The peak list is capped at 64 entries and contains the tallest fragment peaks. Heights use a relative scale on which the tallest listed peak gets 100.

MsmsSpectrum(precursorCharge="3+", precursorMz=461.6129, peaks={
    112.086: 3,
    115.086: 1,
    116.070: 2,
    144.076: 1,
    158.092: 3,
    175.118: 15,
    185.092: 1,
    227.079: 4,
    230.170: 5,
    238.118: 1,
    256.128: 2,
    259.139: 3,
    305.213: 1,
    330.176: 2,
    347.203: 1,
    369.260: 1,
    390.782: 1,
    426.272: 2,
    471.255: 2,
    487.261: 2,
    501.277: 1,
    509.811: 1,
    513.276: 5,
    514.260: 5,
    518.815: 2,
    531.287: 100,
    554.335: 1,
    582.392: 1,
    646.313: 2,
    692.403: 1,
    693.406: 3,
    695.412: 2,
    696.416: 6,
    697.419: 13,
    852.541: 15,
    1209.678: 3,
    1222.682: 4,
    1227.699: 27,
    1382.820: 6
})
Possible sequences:
  [+304.2071]-K[+304.2071]DPSATR: very strong
Molecular formula: C47[13C]14H105N13[15N]4O18 | Intensity explained: 68% | Cleavages seen: 5 of 6 | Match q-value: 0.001 | Neutral mass: 1381.817 Da
Assignments:
immonium R-NH3: 112.086
y1-NH3: 158.092
y1: 175.118
int PS: 185.092
int PSA-H2O: 238.118
int PSA: 256.128
y2-NH3: 259.139
whole tag: 305.213
y3-NH3: 330.176
y3: 347.203
b1^2: 369.260
b4-H2O^2: 509.811
y5-H2O: 513.276
y5-NH3: 514.260
b4^2: 518.815
y5: 531.287
b5^2: 554.335
y6: 646.313
b2: 852.541
p: 1382.820

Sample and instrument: Cleaved with trypsin. Spectra from Orbitrap Exploris 480. Processing: isotope clusters collapsed and converted to charge 1; other peaks left as measured.